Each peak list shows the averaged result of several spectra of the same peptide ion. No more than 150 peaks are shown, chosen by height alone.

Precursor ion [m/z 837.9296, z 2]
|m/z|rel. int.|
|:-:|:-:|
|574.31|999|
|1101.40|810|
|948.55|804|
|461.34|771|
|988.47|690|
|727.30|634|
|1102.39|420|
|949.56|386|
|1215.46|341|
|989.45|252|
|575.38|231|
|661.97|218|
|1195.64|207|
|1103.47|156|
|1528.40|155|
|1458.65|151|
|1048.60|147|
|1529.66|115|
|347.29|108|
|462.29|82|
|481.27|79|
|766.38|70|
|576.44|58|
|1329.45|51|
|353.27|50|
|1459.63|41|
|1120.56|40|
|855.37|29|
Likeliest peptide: Q(-17.03)IQQM(+15.99)VNFILNEAK (99%)
Calculated mass: 1673.8447 Da | Matched intensity: 81% | Bonds covered: 7 of 13
Assignments: y5 at 574.31 | b9 at 1101.40 | y8 at 948.55 | y4 at 461.34 | b8 at 988.47 | b6 at 727.30 | b9 isotope at 1102.39 | y8 isotope at 949.56 | b8 isotope at 989.45 | y5 isotope at 575.38 | y11²⁺ at 661.97 | y3 at 347.29 | y4 isotope at 462.29 | b4 at 481.27 | b3 at 353.27

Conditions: Sample: Plasmodium falciparum. Tandem mass spectra were obtained by CID. Expect fragment mass errors of up to 0.5 m/z.